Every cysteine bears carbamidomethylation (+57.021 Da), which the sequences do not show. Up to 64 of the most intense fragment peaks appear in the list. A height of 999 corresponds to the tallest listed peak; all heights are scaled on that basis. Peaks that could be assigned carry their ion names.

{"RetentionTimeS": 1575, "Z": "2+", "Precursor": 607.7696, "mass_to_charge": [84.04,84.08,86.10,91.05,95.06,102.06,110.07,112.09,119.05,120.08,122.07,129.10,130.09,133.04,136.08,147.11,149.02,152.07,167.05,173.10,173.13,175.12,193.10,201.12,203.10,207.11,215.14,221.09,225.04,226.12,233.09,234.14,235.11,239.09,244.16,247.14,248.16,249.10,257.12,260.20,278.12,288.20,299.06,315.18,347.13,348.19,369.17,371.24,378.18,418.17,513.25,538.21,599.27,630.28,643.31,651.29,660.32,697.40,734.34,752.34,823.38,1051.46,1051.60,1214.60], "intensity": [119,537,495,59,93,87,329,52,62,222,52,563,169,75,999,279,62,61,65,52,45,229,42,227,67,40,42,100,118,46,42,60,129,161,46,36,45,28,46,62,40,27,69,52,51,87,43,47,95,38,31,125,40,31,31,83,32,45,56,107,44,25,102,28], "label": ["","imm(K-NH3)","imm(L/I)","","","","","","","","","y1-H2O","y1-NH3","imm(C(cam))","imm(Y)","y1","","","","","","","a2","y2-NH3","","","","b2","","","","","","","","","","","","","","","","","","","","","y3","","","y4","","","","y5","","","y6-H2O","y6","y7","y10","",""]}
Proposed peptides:
1) YGGNATLCCAK | 0.99
Molecular formula: C49H79N15O17S2 | Calculated mass: 1213.5220 Da | Share of listed intensity explained: 55% | Backbone bonds with an ion: 8 of 10 | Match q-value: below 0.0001 | Residues the ladder does not order: G3-N4, C9-A10

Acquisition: The material is from Schistosoma mansoni. Conditions of this sample: material: male posterior third (back end); time: adult, 45 days after mouse infection; sex: male. The digesting enzyme was trypsin.